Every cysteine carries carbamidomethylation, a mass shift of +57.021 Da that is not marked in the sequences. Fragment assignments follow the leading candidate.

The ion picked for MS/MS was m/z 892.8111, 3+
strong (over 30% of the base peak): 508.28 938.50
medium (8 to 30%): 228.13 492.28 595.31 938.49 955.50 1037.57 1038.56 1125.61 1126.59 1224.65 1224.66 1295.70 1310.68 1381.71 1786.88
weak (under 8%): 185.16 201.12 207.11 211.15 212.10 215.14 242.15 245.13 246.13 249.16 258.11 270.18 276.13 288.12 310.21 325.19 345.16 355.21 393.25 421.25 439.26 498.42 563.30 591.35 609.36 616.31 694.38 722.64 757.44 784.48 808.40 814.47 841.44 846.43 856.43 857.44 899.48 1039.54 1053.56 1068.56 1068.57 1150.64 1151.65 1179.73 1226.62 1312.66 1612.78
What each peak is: 508.28 y4, 595.31 y5 +S, 694.38 y6 +V, 841.44 y7 +F, 938.50 y8 +P, 1037.57 y9 +V, 1150.64 y10 +I, 1310.68 y11 +C, 1381.71 y12 +A, 439.26 b4, 609.36 b6 +AV, 856.43 b8 +SC, 955.50 b9 +V, 1068.57 b10 +I, 1125.61 b11 +G, 1224.66 b12 +V, 1295.70 b13 +A, 246.13 y4-NH3++, 421.25 b4-H2O, 492.28 b5-H2O, 591.35 b6-H2O, 228.13 int(GVA), 242.15 int(VAA), 245.13 int(PF), 270.18 int(VIG), 310.21 int(PVI), 345.16 int(ACI)
Peptide: EPVIAVSCVIGVAACIVPFVSPYTK, probability 0.99
PTMs: only the fixed ones
Chemical formula: C123H198N28O34S2
Bond coverage: 16 of 24
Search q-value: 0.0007
Protein match: NADH dehydrogenase [ubiquinone] 1 alpha subcomplex subunit 3 (ndufa3, A0A8M1N1B6)
Order taken from the database: E1-I4, A5-V6, S7-C8, P22-K25

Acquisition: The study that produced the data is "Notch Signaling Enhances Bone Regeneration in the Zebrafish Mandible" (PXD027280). The sample under study is from Danio rerio. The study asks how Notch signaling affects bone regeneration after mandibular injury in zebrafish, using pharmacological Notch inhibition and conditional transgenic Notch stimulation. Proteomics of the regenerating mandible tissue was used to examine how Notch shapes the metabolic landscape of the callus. Experimental condition: material: regenerating mandible tissue. Enzyme: trypsin. Mass spectrometer used: Q Exactive HF. These are deconvoluted peaks, so an ion of higher charge, the precursor included, can appear at its 1+ m/z.